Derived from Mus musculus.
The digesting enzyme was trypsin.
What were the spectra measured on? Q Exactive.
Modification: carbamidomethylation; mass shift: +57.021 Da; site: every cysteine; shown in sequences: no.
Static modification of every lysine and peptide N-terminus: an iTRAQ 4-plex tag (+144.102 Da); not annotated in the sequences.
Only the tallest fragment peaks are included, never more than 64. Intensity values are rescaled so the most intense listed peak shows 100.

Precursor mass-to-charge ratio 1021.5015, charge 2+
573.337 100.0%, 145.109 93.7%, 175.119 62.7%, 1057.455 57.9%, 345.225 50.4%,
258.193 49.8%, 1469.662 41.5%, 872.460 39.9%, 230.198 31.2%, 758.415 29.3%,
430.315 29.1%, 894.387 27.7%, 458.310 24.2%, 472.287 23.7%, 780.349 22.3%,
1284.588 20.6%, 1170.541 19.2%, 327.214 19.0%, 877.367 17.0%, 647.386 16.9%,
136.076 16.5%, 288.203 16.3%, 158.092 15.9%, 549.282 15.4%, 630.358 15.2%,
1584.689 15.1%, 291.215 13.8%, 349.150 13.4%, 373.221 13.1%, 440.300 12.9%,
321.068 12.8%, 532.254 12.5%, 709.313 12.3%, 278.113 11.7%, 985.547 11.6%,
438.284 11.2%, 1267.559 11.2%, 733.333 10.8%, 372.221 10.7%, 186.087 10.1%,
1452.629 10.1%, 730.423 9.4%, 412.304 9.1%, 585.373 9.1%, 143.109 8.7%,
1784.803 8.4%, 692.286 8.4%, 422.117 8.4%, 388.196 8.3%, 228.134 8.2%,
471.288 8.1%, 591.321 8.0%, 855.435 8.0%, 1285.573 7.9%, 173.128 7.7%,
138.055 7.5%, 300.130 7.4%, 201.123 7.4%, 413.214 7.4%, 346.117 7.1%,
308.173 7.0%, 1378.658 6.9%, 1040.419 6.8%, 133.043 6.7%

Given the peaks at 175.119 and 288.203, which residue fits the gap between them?
The gap is 113.084, which matches leucine or isoleucine (L/I), residue mass 113.084.

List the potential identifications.
LSLDGQNIYNACCTLR, probability 0.99

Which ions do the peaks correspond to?
- 133.043: C(cam) immonium
- 136.076: Y immonium
- 145.109: intact tag
- 158.092: y1-17
- 173.128: internal SL-28
- 175.119: y1
- 186.087: internal GQ
- 201.123: internal SL
- 228.134: internal NI
- 230.198: a1
- 258.193: b1
- 278.113: internal YN
- 288.203: y2
- 300.130: internal GQN
- 321.068: internal CC
- 327.214: b2-18
- 345.225: b2
- 346.117: internal NAC
- 349.150: internal YNA
- 372.221: y3-17
- 413.214: internal GQNI
- 422.117: internal CCT
- 430.315: a3
- 440.300: b3-18
- 458.310: b3
- 532.254: y4-17
- 549.282: y4
- 573.337: b4
- 630.358: b5
- 692.286: y5-17
- 709.313: y5
- 730.423: a6
- 758.415: b6
- 780.349: y6
- 855.435: b7-17
- 872.460: b7
- 877.367: y7-17
- 894.387: y7
- 985.547: b8
- 1057.455: y8
- 1170.541: y9
- 1267.559: y10-17
- 1284.588: y10
- 1452.629: y12-17
- 1469.662: y12
- 1584.689: y13
- 1784.803: y15

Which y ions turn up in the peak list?
y1, y2, y4, y5, y6, y7, y8, y9, y10, y12, y13 and y15.

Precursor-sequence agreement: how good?
m/z calculated: 1021.4994. Resulting error: +2.0 ppm.

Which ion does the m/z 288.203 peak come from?
The signal at m/z 288.203 is annotated y2: the last 2 residues (LR), charge 1+.